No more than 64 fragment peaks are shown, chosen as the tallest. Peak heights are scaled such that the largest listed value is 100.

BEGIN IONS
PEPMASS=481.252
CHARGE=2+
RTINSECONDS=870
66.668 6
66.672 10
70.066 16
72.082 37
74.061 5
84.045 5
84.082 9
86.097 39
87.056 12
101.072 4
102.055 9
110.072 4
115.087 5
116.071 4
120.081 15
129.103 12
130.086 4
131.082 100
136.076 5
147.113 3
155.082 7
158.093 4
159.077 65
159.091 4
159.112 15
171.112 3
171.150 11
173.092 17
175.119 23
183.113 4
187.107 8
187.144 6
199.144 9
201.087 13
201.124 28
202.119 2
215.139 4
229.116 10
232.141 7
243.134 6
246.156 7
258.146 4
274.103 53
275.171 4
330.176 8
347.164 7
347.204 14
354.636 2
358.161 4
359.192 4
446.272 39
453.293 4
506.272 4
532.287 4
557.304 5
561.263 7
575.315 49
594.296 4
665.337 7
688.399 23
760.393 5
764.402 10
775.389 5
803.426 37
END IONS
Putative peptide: SADLEVTAR [99%]
Mods: none
Monoisotopic mass: 960.4876 Da
Cleavages seen: 7 of 8
Organism: Myxococcus xanthus
Stretches of unproven order: S1-A2
Assignments: y1 175.12, y2 246.16, y3 347.20, y4 446.27, y5 575.32, y6 688.40, y7 803.43, b2 159.08, b3 274.10, y1-NH3 158.09, y3-NH3 330.18, y5-H2O 557.30, a2 131.08, int. TA-H2O 155.08, int. TA 173.09, int. VT-H2O 183.11, int. VT 201.12, int. LE-CO 215.14, int. DL 229.12, int. LE 243.13, int. DLE 358.16, Imm-V 72.08, Imm-T 74.06, Imm-E-H2O 84.05, Imm-L/I 86.10, Imm-E 102.06

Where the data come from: The specimen is from Myxococcus xanthus DK 1622. Recorded for this sample: strain: DK1622 derivative. Protein cleavage by trypsin. Instrument: Q Exactive.